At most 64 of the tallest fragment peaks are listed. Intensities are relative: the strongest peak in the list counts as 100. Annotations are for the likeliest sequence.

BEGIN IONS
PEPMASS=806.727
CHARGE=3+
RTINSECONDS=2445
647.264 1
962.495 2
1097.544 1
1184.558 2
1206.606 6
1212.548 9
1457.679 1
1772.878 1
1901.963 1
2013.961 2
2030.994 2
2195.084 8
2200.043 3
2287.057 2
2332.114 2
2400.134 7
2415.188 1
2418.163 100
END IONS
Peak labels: 962.495 [y8], 1206.606 [y10 +PF], 1772.878 [y16], 1901.963 [y17 +E], 2030.994 [y18 +E], 1097.544 [y19++ +Y], 1212.548 [b11], 2013.961 [b18], 2200.043 [b19 +W], 2287.057 [b20 +S], 1184.558 [a11], 2418.163 [precursor]
Likeliest peptide: SHYEEGPGKNLPFSVENKWSL, probability 90%
Monoisotopic mass: 2417.1652 Da; Explained intensity: 87%; Backbone bonds with an ion: 9 of 20; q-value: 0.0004; Protein: Cytochrome c oxidase subunit 7C, mitochondrial (COX7C, P15954); Protein positions: 17-37; Organism: Homo sapiens; Observed mass: 2417.159 Da; Stretches of unproven order: S1-H2, G6-L11, P12-F13, S14-K18

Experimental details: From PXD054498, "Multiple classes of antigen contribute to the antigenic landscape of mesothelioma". Organism(s): Homo sapiens. Sample conditions: material: pleural effusion cells; clinical group: epithelioid malignant pleural mesothelioma; extract: HLA class I peptides (W6/32 immunoprecipitation). These peptides were analyzed without prior protease digestion. Measurements were performed with Bruker Daltonics timsTOF series as the instrument.